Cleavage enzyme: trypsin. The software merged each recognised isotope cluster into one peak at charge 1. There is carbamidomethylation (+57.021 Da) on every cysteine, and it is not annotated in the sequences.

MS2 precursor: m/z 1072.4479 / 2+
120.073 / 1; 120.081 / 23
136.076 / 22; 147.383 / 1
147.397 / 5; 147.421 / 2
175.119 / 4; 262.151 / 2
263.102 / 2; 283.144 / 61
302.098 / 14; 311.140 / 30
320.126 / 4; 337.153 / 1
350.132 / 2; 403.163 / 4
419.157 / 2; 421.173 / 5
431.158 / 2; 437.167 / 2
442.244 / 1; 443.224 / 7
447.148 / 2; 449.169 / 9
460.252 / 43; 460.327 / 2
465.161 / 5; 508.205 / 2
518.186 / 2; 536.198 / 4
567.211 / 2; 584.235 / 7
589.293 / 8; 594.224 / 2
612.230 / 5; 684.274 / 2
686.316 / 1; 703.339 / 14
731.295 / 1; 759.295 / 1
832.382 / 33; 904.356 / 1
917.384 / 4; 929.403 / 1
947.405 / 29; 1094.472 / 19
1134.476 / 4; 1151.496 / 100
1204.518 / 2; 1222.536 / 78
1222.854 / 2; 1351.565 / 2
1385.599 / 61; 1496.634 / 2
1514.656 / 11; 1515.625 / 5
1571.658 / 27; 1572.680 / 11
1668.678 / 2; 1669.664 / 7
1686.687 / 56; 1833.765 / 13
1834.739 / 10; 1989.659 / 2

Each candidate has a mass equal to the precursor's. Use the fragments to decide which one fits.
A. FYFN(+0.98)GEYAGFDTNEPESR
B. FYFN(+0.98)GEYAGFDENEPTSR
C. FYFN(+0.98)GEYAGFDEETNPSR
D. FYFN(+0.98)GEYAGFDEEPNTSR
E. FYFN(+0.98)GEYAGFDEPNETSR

FYFN(+0.98)GEYAGFDENEPTSR, candidate B. Matches (b and y ions) = 15 for A, 18 for B, 16 for C, 16 for D and 16 for E.

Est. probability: 99%
Fragment assignments: 120.081 (imm F), 136.076 (imm Y), 175.119 (y1), 262.151 (y2), 263.102 (int(FN(+0.98))), 283.144 (a2), 302.098 (int(N(+0.98)GE)), 311.140 (b2), 320.126 (int(FN(+0.98)G)), 350.132 (int(GEY)), 421.173 (int(GEYA)), 442.244 (y4-H2O), 443.224 (y4-NH3), 449.169 (int(FN(+0.98)GE)), 460.252 (y4), 465.161 (int(N(+0.98)GEY)), 589.293 (y5), 686.316 (y6-NH3), 703.339 (y6), 759.295 (b6), 832.382 (y7), 904.356 (b7-H2O), 917.384 (y16²⁺), 929.403 (y8-H2O), 947.405 (y8), 1094.472 (y9), 1134.476 (y10-NH3), 1151.496 (y10), 1204.518 (y11-H2O), 1222.536 (y11), 1385.599 (y12), 1496.634 (y13-H2O), 1514.656 (y13), 1571.658 (y14), 1668.678 (y15-H2O), 1669.664 (y15-NH3), 1686.687 (y15), 1833.765 (y16)